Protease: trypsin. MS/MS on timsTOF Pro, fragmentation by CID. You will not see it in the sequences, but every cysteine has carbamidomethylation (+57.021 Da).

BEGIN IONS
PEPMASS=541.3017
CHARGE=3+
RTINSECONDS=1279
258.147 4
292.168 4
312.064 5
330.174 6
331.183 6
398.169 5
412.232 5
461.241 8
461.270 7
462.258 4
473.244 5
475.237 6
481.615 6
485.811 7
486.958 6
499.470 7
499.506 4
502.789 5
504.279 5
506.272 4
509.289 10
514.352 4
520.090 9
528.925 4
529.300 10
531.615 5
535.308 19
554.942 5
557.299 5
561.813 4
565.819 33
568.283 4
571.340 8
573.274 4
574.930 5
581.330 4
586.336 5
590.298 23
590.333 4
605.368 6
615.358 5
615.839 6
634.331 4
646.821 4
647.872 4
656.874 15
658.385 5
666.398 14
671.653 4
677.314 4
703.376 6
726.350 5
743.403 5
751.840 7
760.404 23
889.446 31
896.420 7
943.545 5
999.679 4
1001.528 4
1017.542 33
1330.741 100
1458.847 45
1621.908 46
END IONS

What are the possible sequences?
  YKTVIKEGLEASQR	99%

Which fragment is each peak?
int KE	258.147
b2	292.168
y4	461.241
parent-H2O+++	535.308
y10-NH3++	557.299
y10++	565.819
y5-NH3	573.274
b10++	581.330
y5	590.298
b5	605.368
y11++	615.358
y12-H2O++	656.874
y6	703.376
y7	760.404
y8	889.446
y9	1017.542
y12	1330.741
y13	1458.847
parent	1621.908

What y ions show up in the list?
y4, y5, y6, y7, y8, y9, y10, y11, y12 and y13.

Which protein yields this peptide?
TSA1-like protein (NAI2, Q9LSB4), residues 638 to 651; the same sequence is also encoded elsewhere (other genes: 2).

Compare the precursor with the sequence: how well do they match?
Theoretical m/z 541.3018; mass error -0.2 ppm.

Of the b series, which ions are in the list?
b2, b5 and b10.